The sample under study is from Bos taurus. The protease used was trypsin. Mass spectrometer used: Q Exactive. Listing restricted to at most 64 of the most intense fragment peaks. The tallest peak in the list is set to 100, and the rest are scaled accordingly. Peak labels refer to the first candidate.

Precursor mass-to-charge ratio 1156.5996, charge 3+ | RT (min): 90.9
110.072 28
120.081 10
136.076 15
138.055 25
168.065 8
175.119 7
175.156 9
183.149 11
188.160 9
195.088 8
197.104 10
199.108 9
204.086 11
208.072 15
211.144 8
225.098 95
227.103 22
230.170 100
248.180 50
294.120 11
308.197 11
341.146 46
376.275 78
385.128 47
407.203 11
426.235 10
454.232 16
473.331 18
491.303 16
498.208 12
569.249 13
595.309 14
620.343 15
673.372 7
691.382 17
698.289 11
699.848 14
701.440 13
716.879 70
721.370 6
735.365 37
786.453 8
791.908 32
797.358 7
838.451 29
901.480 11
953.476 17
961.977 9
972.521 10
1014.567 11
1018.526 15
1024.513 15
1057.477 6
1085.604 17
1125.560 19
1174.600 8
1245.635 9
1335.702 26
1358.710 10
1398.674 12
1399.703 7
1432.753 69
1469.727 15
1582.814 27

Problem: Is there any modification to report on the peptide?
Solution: Yes. Mods: carbamidomethylation on C3, a TMT 6/10/11-plex tag on K9 and a TMT 6/10/11-plex tag on K27.

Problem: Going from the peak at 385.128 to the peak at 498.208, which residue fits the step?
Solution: Here the gap is 113.080, a match for leucine or isoleucine (L/I) with its residue mass of 113.084.

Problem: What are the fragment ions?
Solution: 376.275 y1 +K(tmt) | 491.303 y2 +D | 620.343 y3 +E | 691.382 y4 +A | 838.451 y5 +F | 953.476 y6 +D | 1024.513 y7 +A | 1125.560 y8 +T | 1335.702 y10 +PL | 1432.753 y11 +P | 716.879 y11^2 | 225.098 b2 +SH | 385.128 b3 +C(cam) | 498.208 b4 +I | 569.249 b5 +A | 698.289 b6 +E | 797.358 b7 +V | 699.848 b10^2 +EK(tmt)D | 1469.727 b11 +A | 735.365 b11^2 | 1582.814 b12 +I | 791.908 b12^2 | 961.977 b15^2 +PEN | 1018.526 b16^2 +L | 673.372 y4-H2O | 197.104 a2 | 183.149 int IP-CO | 199.108 int PE-CO | 211.144 int IP | 227.103 int PE | 308.197 int LPP | 341.146 int PEN | 454.232 int IPEN | 595.309 int PPLTAD | 110.072 imm H | 120.081 imm F | 230.170 whole tag

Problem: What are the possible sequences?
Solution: SHC(cam)IAEVEK(tmt)DAIPENLPPLTADFAEDK(tmt)
Conf.: near certain, 99%